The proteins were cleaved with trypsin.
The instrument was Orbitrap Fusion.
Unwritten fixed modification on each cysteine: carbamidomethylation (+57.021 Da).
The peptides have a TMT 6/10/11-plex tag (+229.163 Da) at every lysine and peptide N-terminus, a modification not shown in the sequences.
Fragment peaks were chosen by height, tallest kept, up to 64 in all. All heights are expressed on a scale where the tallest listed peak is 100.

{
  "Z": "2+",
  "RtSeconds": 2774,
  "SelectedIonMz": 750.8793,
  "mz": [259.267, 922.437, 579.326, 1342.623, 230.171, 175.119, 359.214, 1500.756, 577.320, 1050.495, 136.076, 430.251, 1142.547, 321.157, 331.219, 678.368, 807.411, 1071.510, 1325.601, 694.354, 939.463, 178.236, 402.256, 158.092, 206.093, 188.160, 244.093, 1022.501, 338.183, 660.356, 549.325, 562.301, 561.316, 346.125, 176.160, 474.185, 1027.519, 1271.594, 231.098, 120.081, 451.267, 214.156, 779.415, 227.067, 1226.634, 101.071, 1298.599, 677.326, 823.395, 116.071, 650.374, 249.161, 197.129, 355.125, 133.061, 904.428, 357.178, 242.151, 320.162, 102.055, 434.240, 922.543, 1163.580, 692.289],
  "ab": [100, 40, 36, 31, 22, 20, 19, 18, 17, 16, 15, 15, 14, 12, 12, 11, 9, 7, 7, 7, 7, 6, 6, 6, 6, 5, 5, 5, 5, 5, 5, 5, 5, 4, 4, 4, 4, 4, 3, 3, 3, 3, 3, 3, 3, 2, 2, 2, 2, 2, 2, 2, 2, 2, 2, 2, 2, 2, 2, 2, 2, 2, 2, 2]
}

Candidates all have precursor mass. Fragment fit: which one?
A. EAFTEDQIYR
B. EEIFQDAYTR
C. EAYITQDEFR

A
Count of matched b and y ions: 16 for A, 3 for B and 5 for C.

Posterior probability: 99%
What each peak is: 101.07 (imm(Q)) | 102.06 (imm(E)) | 120.08 (imm(F)) | 136.08 (imm(Y)) | 158.09 (y1-NH3) | 175.12 (y1) | 214.16 (internal QI-CO) | 230.17 (intact tag) | 231.10 (internal TE) | 242.15 (internal QI) | 244.09 (internal DQ) | 320.16 (internal AFT) | 321.16 (y2-NH3) | 331.22 (a1) | 338.18 (y2) | 346.13 (internal TED) | 357.18 (internal DQI) | 359.21 (b1) | 402.26 (a2) | 430.25 (b2) | 434.24 (y3-NH3) | 451.27 (y3) | 474.19 (internal TEDQ) | 549.33 (a3) | 561.32 (y4-H2O) | 562.30 (y4-NH3) | 577.32 (b3) | 579.33 (y4) | 650.37 (a4) | 660.36 (b4-H2O) | 677.33 (y5-NH3) | 678.37 (b4) | 694.35 (y5) | 779.42 (a5) | 807.41 (b5) | 823.40 (y6) | 904.43 (b6-H2O) | 922.44 (b6) | 1022.50 (a7) | 1050.50 (b7) | 1071.51 (y8) | 1142.55 (y9) | 1163.58 (b8) | 1500.76 (precursor)